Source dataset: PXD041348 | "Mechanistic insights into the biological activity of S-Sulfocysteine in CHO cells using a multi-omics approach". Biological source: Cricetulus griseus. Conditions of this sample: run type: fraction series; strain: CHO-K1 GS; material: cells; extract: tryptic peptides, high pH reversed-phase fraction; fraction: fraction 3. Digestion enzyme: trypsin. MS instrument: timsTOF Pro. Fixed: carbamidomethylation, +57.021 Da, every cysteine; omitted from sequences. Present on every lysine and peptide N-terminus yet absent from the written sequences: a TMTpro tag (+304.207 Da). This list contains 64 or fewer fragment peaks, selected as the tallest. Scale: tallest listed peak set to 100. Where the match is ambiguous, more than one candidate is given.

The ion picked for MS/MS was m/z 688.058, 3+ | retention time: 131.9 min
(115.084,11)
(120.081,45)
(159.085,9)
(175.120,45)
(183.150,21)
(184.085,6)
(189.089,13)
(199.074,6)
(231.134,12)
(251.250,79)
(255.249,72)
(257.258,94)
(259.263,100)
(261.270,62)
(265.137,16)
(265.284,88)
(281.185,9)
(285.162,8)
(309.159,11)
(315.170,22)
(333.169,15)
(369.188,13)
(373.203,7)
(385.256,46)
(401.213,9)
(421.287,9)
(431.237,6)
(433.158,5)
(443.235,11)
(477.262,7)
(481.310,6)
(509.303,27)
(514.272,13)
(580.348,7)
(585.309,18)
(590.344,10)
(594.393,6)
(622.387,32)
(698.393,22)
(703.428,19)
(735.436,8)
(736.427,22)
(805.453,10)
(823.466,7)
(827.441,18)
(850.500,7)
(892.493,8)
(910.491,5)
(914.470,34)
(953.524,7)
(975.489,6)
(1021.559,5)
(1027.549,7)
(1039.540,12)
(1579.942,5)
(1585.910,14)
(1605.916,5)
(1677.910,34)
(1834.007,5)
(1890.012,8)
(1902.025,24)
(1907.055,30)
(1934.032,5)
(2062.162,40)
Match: GDLLFLTNRVEDPIR
Confidence in the match: 99%
Next best: none found
Modified residues: only the fixed ones
Calculated mass: 2061.1543 Da
Share of listed intensity explained: 21%
Cleavages seen: 7 of 14
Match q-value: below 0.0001
Order not fixed by the main ion series: G1-D2, L6-V10, E11-D12, P13-I14
Marked peaks: 175.120: y1, 385.256: y3, 315.170: y5 2+, 1585.910: y13, 477.262: b2, 590.344: b3, 703.428: b4, 850.500: b5, 1677.910: b12, 2062.162: precursor, 120.081: imm F